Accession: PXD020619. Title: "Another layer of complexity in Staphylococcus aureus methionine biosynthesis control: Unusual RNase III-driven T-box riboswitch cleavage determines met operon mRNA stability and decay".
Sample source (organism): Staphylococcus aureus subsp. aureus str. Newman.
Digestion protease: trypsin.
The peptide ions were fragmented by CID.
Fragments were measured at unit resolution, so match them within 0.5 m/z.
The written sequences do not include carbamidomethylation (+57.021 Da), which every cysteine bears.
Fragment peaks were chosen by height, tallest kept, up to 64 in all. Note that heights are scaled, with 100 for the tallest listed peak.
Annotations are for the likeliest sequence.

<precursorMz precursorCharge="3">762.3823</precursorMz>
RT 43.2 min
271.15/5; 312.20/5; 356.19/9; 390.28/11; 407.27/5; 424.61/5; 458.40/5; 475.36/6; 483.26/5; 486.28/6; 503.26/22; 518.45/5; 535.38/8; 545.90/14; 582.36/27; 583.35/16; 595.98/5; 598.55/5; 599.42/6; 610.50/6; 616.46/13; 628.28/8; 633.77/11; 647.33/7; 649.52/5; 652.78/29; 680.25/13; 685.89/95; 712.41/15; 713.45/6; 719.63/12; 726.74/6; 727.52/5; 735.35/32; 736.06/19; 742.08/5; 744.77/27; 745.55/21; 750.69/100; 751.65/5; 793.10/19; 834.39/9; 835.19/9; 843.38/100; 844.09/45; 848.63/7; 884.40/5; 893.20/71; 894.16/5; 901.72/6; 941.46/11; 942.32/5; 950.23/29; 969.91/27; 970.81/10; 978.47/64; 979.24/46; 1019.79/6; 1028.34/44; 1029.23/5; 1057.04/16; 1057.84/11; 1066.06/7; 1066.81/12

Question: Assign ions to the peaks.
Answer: b3-H2O (312.20), b5-H2O (483.26), y9++ (545.90), b6-H2O (582.36), b11++ (598.55), y10++ (610.50), y16+++ (633.77), y17+++ (652.78), y18+++ (685.89), y6 (712.41), y6 isotope (713.45), b13++ or y19+++ (719.63), y12++ (735.35), y13++ (793.10), y14-H2O++ (834.39), y14++ (843.38), y7 (848.63), y15++ (893.20), y16++ (950.23), y17++ (978.47), y18++ (1028.34), b19-H2O++ (1057.04), b19++ (1066.06)

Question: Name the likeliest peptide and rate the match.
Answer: ETVGNVTDNK(+8.01)ELEK(+8.01)EGQQDK(+8.01) (prob. 99%)

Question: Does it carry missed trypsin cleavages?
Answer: No.

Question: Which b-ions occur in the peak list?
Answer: b11 and b19.

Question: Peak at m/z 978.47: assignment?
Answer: The ion at m/z 978.47 is y17++, corresponding to the last 17 residues (GNVTDNKELEKEGQQDK), charge 2+.